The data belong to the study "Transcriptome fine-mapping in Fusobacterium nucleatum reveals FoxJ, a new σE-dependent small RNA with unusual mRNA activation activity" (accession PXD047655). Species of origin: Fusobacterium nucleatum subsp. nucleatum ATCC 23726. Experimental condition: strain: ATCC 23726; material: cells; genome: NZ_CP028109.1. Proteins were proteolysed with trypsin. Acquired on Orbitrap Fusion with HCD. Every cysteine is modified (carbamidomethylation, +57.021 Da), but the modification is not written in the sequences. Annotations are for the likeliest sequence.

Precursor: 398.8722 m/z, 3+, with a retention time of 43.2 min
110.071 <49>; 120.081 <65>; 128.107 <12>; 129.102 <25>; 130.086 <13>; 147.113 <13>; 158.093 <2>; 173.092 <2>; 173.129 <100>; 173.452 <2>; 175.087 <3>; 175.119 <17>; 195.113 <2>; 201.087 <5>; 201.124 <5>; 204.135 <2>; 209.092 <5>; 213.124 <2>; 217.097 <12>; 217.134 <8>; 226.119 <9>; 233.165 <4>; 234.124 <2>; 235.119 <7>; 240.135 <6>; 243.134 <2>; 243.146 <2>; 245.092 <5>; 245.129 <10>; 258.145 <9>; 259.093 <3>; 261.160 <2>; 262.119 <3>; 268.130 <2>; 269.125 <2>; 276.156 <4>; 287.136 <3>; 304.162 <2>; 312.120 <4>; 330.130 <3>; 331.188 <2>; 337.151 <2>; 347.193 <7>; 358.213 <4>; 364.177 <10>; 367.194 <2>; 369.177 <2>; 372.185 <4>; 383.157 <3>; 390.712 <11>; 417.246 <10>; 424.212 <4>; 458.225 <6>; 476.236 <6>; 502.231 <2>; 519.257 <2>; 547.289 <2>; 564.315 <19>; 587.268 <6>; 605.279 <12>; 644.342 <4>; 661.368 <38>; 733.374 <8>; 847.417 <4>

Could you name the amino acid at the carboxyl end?
Lysine, written K.

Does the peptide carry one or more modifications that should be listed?
None to report.

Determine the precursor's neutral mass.
It is 1193.595 Da, since (m/z − 1.00728) × 3 gives that value.

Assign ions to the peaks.
m/z 147.113: y(1)+ +K
m/z 276.156: y(2)+ +E
m/z 347.193: y(3)+ +A
m/z 476.236: y(4)+ +E
m/z 605.279: y(5)+ +E
m/z 733.374: y(6)+ +K
m/z 367.194: y(6)++
m/z 847.417: y(7)+ +N
m/z 424.212: y(7)++
m/z 201.124: b(2)+ +SI
m/z 129.102: y(1)-H2O+
m/z 130.086: y(1)-NH3+
m/z 258.145: y(2)-H2O+
m/z 458.225: y(4)-H2O+
m/z 587.268: y(5)-H2O+
m/z 173.129: a(2)+
m/z 173.092: int EA-CO
m/z 201.087: int EA
m/z 233.165: int IF-CO
m/z 234.124: int FN-CO
m/z 243.146: int NK
m/z 259.093: int EE
m/z 261.160: int IF
m/z 262.119: int FN
m/z 312.120: int EEA-H2O
m/z 330.130: int EEA
m/z 519.257: int FNKE
m/z 120.081: Imm-F

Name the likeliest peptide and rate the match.
SIFNKEEAEK [very strong]

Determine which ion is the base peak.
The ion observed at m/z 173.129 is a(2)+. It represents the first 2 residues (SI), charge 1+, minus CO.

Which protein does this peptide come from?
Nucleotide sugar dehydrogenase (wbtE, D5RFH2), residues 416 to 425.

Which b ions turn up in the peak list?
b2.

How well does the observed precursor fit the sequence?
+1.6 ppm, based on a calculated m/z of 398.8715.